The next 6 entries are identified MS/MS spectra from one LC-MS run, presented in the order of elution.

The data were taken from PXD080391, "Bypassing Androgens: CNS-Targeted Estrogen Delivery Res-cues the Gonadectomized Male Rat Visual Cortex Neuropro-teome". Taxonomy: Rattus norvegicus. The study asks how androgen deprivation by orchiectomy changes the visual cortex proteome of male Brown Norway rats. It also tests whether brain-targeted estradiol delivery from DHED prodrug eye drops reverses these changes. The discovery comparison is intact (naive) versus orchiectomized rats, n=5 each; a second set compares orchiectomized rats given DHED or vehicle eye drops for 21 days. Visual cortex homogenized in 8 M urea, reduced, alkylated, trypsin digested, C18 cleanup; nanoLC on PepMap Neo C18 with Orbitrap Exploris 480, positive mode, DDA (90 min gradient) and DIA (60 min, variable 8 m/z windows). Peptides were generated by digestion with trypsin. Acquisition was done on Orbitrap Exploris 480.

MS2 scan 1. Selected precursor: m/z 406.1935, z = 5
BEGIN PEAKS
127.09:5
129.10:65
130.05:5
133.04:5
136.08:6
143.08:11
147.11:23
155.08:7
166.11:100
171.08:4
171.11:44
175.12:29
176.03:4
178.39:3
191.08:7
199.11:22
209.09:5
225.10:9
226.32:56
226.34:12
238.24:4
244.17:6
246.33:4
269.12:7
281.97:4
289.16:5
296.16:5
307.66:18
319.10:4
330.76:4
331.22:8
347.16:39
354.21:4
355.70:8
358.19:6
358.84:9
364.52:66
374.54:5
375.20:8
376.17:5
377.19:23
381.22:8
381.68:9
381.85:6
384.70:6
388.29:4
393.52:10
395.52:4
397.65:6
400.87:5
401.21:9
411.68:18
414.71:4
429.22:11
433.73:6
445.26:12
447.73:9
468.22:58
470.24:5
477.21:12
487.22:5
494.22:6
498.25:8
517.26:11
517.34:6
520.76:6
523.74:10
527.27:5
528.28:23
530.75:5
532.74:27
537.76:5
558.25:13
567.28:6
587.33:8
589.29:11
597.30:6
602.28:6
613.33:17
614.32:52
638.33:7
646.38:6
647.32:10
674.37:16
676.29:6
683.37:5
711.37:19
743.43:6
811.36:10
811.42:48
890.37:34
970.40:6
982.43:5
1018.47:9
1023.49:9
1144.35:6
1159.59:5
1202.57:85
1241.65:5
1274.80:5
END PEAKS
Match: GPRPGRGDTEQNDSDNRR (0.90)
Matched peaks: y1 at 175.12, y2 at 331.22, y2++ at 166.11, y3 at 445.26, y5 at 647.32, y6++ at 381.68, b2 at 155.08, b9++ at 447.73, b10 at 1023.49, y8-NH3++ at 494.22, a2 at 127.09

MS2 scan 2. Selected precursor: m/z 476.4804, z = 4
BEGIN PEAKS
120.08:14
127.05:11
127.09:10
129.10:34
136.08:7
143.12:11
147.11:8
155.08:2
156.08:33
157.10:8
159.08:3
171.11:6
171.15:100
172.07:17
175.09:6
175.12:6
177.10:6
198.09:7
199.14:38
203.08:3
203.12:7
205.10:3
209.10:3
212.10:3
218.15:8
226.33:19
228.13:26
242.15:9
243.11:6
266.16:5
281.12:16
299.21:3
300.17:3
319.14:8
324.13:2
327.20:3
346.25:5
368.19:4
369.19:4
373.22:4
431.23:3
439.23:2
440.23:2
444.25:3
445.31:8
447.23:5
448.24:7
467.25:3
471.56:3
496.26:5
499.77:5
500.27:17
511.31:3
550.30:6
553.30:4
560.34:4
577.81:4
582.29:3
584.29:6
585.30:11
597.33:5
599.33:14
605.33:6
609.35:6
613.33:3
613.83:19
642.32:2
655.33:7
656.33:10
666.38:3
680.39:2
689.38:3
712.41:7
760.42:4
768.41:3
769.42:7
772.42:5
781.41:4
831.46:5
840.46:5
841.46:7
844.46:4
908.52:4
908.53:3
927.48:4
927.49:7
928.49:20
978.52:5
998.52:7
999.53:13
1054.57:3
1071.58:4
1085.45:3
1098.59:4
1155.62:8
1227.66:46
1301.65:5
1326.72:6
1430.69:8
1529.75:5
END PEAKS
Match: GNAMVEEGHFAAEDVKAK (0.90)
Matched peaks: y1 at 147.11, y2 at 218.15, y3 at 346.25, y4 at 445.31, y5 at 560.34, y6 at 689.38, y7 at 760.42, y8 at 831.46, y9 at 978.52, y12 at 1301.65, y13 at 1430.69, y14 at 1529.75, b2 at 172.07, b3 at 243.11, y1-H2O at 129.10, y12-H2O++ at 642.32, Imm-F at 120.08
Probable co-eluting peptide: VVAGVASALAHKYH, 3+, precursor 474.93. Ions: y1 at 156.08, b2 at 199.14, y2 at 319.14, b4 at 327.20, y3 at 447.23, y4 at 584.29, y5 at 655.33, y6 at 768.41

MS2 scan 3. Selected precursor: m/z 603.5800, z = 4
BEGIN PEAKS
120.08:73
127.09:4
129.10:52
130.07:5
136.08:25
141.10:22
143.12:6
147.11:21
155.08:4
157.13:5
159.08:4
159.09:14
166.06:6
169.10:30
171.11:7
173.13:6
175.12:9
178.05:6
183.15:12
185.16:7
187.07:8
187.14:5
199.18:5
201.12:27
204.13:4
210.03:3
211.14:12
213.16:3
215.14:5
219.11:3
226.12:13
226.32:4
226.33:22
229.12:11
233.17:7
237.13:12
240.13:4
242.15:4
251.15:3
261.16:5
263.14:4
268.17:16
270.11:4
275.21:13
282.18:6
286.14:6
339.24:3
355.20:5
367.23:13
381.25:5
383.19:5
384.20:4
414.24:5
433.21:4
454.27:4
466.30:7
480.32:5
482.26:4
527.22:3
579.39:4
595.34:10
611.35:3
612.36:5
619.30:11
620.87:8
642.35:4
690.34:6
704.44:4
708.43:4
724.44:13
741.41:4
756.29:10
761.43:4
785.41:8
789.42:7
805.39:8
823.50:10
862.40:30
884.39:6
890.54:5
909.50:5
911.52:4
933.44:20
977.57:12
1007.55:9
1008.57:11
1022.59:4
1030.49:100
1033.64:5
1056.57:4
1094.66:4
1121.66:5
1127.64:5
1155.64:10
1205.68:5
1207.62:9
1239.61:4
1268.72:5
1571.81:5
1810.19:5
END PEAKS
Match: IPAVVVEKDAVFIPAGWDNDKK (0.99)
Matched peaks: y1 at 147.11, y2 at 275.21, y5 at 619.30, y6 at 805.39, y7 at 862.40, y8 at 933.44, y9 at 1030.49, b2 at 211.14, b3 at 282.18, b4 at 381.25, b5 at 480.32, b6 at 579.39, b7 at 708.43, b10 at 1022.59, b11 at 1121.66, b12 at 1268.72, y1-H2O at 129.10, a2 at 183.15, int. PAG at 226.12, int. PAV at 268.17, int. DAV at 286.14, int. PAVV at 367.23, int. KDAV at 414.24, int. DAVF at 433.21, int. PAVVV at 466.30, int. PAGWD at 527.22, int. PAVVVE at 595.34, Imm-F at 120.08, Imm-W at 159.09

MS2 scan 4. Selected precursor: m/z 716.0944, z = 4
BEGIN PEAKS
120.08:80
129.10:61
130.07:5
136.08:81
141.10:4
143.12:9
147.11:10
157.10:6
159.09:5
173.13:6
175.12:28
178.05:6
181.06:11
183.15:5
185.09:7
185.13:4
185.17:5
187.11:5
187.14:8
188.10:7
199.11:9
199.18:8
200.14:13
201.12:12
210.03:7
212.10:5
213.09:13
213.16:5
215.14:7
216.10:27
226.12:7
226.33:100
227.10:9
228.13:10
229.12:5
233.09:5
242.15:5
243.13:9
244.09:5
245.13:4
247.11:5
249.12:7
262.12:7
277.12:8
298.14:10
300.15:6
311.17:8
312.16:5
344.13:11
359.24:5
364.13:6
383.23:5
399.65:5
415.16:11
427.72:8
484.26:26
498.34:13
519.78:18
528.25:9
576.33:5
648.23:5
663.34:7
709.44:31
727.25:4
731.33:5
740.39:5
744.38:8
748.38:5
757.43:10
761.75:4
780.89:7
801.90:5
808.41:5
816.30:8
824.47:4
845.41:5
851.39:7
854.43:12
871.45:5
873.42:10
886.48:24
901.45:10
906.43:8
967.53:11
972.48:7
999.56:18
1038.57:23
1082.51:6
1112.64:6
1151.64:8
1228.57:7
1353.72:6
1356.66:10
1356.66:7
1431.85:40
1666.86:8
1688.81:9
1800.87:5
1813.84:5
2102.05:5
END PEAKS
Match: SQPDMAIMAVNTFVKDC[+57.0215]EDPNPLIR (0.90)
Matched peaks: y1 at 175.12, y4 at 498.34, y6 at 709.44, y10 at 1228.57, y11 at 1356.66, y13++ at 801.90, y17+++ at 663.34, b2 at 216.10, y15-NH3 at 1800.87, b15-H2O++ at 808.41, a2 at 188.10, Imm-F at 120.08

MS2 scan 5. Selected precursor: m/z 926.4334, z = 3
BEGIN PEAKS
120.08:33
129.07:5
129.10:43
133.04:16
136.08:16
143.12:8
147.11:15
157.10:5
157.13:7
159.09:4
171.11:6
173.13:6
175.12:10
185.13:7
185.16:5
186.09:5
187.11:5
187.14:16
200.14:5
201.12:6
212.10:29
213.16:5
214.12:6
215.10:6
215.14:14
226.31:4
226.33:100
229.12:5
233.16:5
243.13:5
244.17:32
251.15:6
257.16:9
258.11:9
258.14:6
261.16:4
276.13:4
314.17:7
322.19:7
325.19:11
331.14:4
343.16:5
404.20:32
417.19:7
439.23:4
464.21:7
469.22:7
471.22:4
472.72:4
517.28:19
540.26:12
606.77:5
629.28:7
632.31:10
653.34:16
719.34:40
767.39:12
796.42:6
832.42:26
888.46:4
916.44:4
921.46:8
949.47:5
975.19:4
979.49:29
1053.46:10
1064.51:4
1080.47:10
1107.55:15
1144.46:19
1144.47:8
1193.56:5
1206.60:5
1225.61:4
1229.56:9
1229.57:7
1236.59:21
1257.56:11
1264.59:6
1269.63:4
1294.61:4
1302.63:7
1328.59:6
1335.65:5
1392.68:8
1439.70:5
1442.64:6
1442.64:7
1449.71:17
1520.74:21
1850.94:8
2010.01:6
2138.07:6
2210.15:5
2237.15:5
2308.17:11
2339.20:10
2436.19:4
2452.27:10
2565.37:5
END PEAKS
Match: AIHM[+15.9949]ALNC[+57.0215]C[+57.0215]GIAGGVEQFISDIC[+57.0215]PK (0.99)
Matched peaks: y1 at 147.11, y2 at 244.17, y3 at 404.20, y4 at 517.28, y5 at 632.31, y6 at 719.34, y7 at 832.42, y8 at 979.49, y9 at 1107.55, y10 at 1236.59, y11 at 1335.65, y12 at 1392.68, y13 at 1449.71, y14 at 1520.74, b2 at 185.13, b3 at 322.19, b4 at 469.22, b5 at 540.26, b6 at 653.34, b7 at 767.39, b8++ at 464.21, b10 at 1144.47, b11 at 1257.56, b11++ at 629.28, b12 at 1328.59, b14 at 1442.64, y1-H2O at 129.10, b10-CH4SO at 1080.47, b11-CH4SO at 1193.56, b12-CH4SO at 1264.59, a2 at 157.13, a11 at 1229.56, int. AG at 129.07, int. GI-CO at 143.12, int. GV at 157.10, int. GI at 171.11, int. IS-CO at 173.13, int. AGG at 186.09, int. IS at 201.12, int. GGV at 214.12, int. VE at 229.12, int. FI-CO at 233.16, int. IH at 251.15, int. EQ at 258.11, int. FI at 261.16, int. QF at 276.13, int. C[+57.0215]GI at 331.14, int. GGVE at 343.16, Imm-F at 120.08, Imm-C(cam) at 133.04

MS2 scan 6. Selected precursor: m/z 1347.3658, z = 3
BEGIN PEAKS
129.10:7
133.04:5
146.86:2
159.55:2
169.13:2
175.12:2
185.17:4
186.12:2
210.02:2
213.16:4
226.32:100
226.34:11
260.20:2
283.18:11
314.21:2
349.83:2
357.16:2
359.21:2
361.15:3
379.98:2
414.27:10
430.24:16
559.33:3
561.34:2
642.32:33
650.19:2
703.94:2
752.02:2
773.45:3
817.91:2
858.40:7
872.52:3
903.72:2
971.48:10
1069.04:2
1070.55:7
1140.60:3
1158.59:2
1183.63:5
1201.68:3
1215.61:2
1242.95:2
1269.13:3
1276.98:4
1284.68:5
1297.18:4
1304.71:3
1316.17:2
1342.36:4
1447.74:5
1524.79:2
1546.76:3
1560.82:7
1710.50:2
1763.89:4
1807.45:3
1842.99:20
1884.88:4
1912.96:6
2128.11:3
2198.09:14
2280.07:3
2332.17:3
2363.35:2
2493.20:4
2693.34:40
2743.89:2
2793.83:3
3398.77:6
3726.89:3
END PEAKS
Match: VLTPTQVMNRPSSISWDGLDPGKLYTLVLTDPDAPSR (0.90)
Matched peaks: y1 at 175.12, y3 at 359.21, y4 at 430.24, y6 at 642.32, y8 at 858.40, y9 at 971.48, y10 at 1070.55, y11 at 1183.63, y12 at 1284.68, y13 at 1447.74, y14 at 1560.82, y17 at 1842.99, y20 at 2128.11, y34 at 3726.89, b2 at 213.16, b3 at 314.21, b10 at 1140.60, b17 at 1912.96, b20 at 2198.09, b24++ at 1297.18, b31 at 3398.77, a2 at 185.17, int. PGK at 283.18, int. PGKLY at 559.33